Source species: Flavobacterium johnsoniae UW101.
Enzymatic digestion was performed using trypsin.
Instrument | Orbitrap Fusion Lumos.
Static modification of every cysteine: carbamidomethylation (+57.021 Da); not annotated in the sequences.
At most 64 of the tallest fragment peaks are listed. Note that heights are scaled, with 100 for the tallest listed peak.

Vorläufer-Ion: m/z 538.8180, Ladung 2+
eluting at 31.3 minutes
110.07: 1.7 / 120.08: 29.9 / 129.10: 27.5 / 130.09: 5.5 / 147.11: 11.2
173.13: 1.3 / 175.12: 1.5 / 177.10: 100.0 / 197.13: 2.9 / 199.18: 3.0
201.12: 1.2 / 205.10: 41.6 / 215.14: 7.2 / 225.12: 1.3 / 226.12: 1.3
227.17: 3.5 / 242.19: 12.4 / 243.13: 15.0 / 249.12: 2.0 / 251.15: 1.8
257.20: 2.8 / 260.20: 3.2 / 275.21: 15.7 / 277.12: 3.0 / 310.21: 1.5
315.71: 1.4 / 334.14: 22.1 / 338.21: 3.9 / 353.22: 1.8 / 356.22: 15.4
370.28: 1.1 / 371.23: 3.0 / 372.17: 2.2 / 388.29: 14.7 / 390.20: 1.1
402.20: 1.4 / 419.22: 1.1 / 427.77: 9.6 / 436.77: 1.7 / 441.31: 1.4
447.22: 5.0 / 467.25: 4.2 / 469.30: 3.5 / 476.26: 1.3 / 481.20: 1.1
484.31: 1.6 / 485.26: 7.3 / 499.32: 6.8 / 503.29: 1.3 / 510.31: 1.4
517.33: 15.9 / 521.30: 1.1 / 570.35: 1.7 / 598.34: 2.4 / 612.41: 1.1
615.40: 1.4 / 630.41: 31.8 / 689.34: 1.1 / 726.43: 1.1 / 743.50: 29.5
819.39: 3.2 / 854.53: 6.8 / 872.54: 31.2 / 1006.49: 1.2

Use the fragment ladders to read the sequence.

The neutral mass calculated from the precursor m/z 538.8180 and charge 2+ is 1075.621 Da.

Beginning at water plus a proton (19.018), read the y ions from the C-terminus:
y1 147.11: +128.09 = K
y2 275.21: +128.10 = K
y3 388.29: +113.08 = L/I
y4 517.33: +129.04 = E
y5 630.41: +113.08 = L/I
y6 743.50: +113.09 = L/I
y7 872.54: +129.04 = E
Difference between MH+ and the last y ion: 204.09 = possibly F + G

Take a proton (1.007) as the start and read the b series from the N-terminus:
b2 205.10: +204.09 = possibly F + G
b3 334.14: +129.04 = E
b4 447.22: +113.08 = L/I
b6 689.34: +242.12 = possibly E + L/I, or K + N, or N + Q
Difference between MH+ less water and the last b ion: 369.28 = an open gap

That gives <204.09>ELLELKK; these steps do not settle the rest. Any L could be I.

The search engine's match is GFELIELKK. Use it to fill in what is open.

Gap 204.09 -> GF (204.090)
The peptide's calculated mass is 1075.628 Da.

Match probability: 0.99
Fragment matches: 147.11 -> y1 | 275.21 -> y2 | 388.29 -> y3 | 517.33 -> y4 | 630.41 -> y5 | 315.71 -> y5^2 | 743.50 -> y6 | 872.54 -> y7 | 436.77 -> y7^2 | 510.31 -> y8^2 | 205.10 -> b2 | 334.14 -> b3 | 447.22 -> b4 | 689.34 -> b6 | 129.10 -> y1-18 | 130.09 -> y1-17 | 257.20 -> y2-18 | 370.28 -> y3-18 | 499.32 -> y4-18 | 612.41 -> y5-18 | 854.53 -> y7-18 | 427.77 -> y7-18^2 | 177.10 -> a2 | 419.22 -> a4 | 199.18 -> int(LI-28) | 215.14 -> int(EL-28) | 225.12 -> int(EL-18) | 227.17 -> int(LI) | 242.19 -> int(LK) | 243.13 -> int(EL) | 249.12 -> int(FE-28) | 277.12 -> int(FE) | 338.21 -> int(ELI-18) | 353.22 -> int(ELK-18) | 356.22 -> int(ELI) | 371.23 -> int(ELK) | 390.20 -> int(FEL) | 469.30 -> int(LIEL) | 484.31 -> int(IELK) | 485.26 -> int(ELIE) | 120.08 -> imm. F